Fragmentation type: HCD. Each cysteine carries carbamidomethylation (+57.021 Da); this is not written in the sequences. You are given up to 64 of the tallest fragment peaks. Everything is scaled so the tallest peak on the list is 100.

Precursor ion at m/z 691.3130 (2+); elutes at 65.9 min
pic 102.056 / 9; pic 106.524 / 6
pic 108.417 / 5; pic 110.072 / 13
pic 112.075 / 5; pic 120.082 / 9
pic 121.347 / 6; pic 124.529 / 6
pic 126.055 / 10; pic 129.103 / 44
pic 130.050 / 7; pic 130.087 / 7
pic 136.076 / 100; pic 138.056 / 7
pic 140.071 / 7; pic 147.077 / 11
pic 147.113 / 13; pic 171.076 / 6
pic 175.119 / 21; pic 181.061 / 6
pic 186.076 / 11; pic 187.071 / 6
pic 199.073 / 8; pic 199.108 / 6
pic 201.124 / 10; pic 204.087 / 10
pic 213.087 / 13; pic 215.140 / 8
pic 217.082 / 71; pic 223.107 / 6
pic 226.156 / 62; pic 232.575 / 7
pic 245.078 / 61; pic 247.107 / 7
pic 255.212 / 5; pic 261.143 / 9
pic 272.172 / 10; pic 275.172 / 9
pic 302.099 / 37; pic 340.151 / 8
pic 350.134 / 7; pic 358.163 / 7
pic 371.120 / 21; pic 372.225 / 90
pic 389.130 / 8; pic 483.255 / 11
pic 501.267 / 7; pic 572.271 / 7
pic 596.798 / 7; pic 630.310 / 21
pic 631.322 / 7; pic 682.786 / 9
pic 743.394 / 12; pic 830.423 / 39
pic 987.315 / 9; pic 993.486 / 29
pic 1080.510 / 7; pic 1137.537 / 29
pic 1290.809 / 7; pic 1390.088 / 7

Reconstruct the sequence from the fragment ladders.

Given a precursor m/z of 691.3130 and a charge of 2+, the neutral mass equals 1380.611 Da.

The y ladder begins at 19.018 (water plus a proton) and is read from the C-terminus:
y1 147.077: +128.059 = Q
y2 275.172: +128.095 = K
y3 372.225: +97.053 = P
y4 501.267: +129.042 = E
y5 630.310: +129.043 = E
y6 743.394: +113.084 = L/I
y7 830.423: +87.029 = S
y8 993.486: +163.063 = Y
y9 1080.510: +87.024 = S
y10 1137.537: +57.027 = G
MH+ - last y ion: 244.08 = a gap consistent with D + E, or M(+15.99) + P

b series read N-terminus first; origin at a proton (1.007):
b2 245.078: +244.071 = a gap consistent with D + E, or M(+15.99) + P
b3 302.099: +57.021 = G
b4 389.130: +87.031 = S

Together the steps give [244.071 Da]GSYSLEEPKQ, with each open stretch written as its mass. L = Leu or Ile.

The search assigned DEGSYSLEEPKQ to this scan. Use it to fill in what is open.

The gap of 244.071 is DE, calculated 244.070.
Peptide mass: 1380.605 Da (calculated).

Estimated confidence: 99%
Peak annotations:
Y immonium: 136.076
y3: 372.225
a2: 217.082
int. PK: 226.156
b2: 245.078
y7: 830.423
b3: 302.099
y10: 1137.537
y8: 993.486
y5: 630.310
b4-H2O: 371.120
y6: 743.394
y1: 147.077
y4-H2O: 483.255
int. SL: 201.124
E immonium: 102.056
y2: 275.172
parent-NH3^2: 682.786
b4: 389.130
y9: 1080.510
y1-NH3: 130.050
y4: 501.267
int. EG: 187.071